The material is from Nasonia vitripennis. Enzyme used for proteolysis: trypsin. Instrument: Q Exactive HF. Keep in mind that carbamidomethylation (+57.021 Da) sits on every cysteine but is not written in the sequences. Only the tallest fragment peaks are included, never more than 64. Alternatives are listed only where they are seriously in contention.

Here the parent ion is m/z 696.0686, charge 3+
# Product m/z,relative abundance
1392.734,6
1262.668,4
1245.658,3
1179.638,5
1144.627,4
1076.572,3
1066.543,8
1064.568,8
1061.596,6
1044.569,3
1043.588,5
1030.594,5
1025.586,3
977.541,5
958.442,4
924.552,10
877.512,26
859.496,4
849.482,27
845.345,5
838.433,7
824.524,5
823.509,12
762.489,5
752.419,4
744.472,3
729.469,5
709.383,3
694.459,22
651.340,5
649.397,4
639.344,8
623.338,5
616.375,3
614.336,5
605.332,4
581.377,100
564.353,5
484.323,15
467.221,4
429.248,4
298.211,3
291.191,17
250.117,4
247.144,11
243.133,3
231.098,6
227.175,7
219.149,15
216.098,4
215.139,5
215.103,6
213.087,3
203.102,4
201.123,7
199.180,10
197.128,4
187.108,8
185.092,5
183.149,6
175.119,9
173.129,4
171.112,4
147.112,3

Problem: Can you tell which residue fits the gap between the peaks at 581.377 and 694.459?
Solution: Measured gap 113.082 versus residue mass 113.084: a match to leucine or isoleucine (L/I).

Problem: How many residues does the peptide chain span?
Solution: Residues: 19.

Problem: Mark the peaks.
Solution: 175.119 (y(1)), 185.092 (internal PS), 197.128 (internal PV), 199.180 (a(2)), 203.102 (internal TT), 213.087 (internal DP), 215.139 (internal TI), 227.175 (b(2)), 231.098 (internal TE), 243.133 (internal EL), 291.191 (y(5)++), 298.211 (b(3)), 467.221 (internal HTID), 484.323 (y(4)), 564.353 (y(5)-NH3), 581.377 (y(5)), 623.338 (b(12)-H2O++), 649.397 (b(6)), 694.459 (y(6)), 744.472 (b(7)-H2O), 762.489 (b(7)), 823.509 (y(7)), 859.496 (b(8)-H2O), 877.512 (b(8)), 924.552 (y(8)), 1025.586 (y(9)), 1043.588 (b(10)-H2O), 1061.596 (b(10)), 1144.627 (b(11)-H2O), 1392.734 (b(13))

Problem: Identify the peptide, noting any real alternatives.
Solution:
1. LLALHTIDPSTTELPPVLR (0.99)